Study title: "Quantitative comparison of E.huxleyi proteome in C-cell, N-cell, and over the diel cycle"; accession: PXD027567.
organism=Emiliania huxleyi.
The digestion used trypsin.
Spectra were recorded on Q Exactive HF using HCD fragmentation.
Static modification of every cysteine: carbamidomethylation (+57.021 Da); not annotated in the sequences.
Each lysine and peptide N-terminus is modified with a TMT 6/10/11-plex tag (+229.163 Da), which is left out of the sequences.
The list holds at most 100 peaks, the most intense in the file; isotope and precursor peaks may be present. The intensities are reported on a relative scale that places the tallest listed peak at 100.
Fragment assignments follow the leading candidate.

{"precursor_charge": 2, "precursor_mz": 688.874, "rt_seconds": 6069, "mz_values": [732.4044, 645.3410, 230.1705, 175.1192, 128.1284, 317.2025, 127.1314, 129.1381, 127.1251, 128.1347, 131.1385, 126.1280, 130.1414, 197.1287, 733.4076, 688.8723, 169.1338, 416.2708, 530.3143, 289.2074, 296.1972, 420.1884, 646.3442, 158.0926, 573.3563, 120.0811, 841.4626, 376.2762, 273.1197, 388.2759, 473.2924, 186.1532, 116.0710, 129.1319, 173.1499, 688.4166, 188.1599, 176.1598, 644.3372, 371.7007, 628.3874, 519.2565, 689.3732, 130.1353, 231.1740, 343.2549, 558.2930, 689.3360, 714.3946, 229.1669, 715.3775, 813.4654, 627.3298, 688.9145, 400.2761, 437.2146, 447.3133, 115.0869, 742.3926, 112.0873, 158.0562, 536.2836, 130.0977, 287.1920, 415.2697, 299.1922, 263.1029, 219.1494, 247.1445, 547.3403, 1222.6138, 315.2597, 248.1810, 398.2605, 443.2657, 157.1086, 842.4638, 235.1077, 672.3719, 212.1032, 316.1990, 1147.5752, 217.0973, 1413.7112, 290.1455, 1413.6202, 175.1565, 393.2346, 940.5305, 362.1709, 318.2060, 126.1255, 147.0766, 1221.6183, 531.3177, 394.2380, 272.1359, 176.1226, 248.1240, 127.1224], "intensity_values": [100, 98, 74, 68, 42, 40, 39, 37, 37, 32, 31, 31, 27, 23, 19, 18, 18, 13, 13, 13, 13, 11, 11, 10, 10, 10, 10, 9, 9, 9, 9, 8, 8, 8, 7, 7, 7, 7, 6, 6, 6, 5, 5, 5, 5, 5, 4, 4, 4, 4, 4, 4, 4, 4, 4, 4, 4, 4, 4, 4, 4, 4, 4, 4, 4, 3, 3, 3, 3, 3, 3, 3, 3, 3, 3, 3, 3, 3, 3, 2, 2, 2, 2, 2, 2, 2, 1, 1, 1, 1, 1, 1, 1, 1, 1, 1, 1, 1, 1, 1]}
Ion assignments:
* 112.0873 = imm(R-NH3)
* 120.0811 = imm(F)
* 126.1255 = reporter ion
* 126.1280 = reporter ion
* 127.1224 = reporter ion
* 127.1251 = reporter ion
* 127.1314 = reporter ion
* 128.1284 = reporter ion
* 128.1347 = reporter ion
* 129.1319 = reporter ion
* 129.1381 = reporter ion
* 130.1353 = reporter ion
* 130.1414 = reporter ion
* 131.1385 = reporter ion
* 157.1086 = y1-H2O+
* 158.0926 = y1-NH3+
* 169.1338 = internal PV-CO
* 175.1192 = y1+
* 176.1226 = y1+ isotope
* 197.1287 = internal PV
* 219.1494 = internal VF-CO
* 230.1705 = cleaved tag
* 231.1740 = cleaved tag isotope
* 235.1077 = internal FD-CO
* 247.1445 = internal VF
* 263.1029 = internal FD
* 272.1359 = y2-H2O+
* 273.1197 = y2-NH3+
* 289.2074 = a1+
* 290.1455 = y2+
* 296.1972 = internal PVV
* 317.2025 = b1+
* 318.2060 = b1+ isotope
* 362.1709 = internal VFD
* 388.2759 = a2+
* 398.2605 = b2-H2O+
* 416.2708 = b2+
* 420.1884 = y3-NH3+
* 437.2146 = y3+
* 443.2657 = internal PVVF
* 473.2924 = b3+
* 519.2565 = y4-NH3+
* 530.3143 = b4+
* 531.3177 = b4+ isotope
* 536.2836 = y4+
* 558.2930 = internal PVVFD
* 627.3298 = b5-H2O+
* 645.3410 = b5+
* 646.3442 = b5+ isotope
* 688.8723 = precursor++
* 689.3732 = precursor++ isotope
* 714.3946 = y6-H2O+
* 715.3775 = y6-NH3+
* 732.4044 = y6+
* 733.4076 = y6+ isotope
* 742.3926 = b6+
* 813.4654 = a7+
* 841.4626 = b7+
* 842.4638 = b7+ isotope
* 940.5305 = b8+
Best match: SVGGDPVVFDR (very high)
Modified residues: only the fixed ones
Calculated mass: 1375.7299 Da
Share of listed intensity explained: 86%
Backbone bonds with an ion: 10 of 10
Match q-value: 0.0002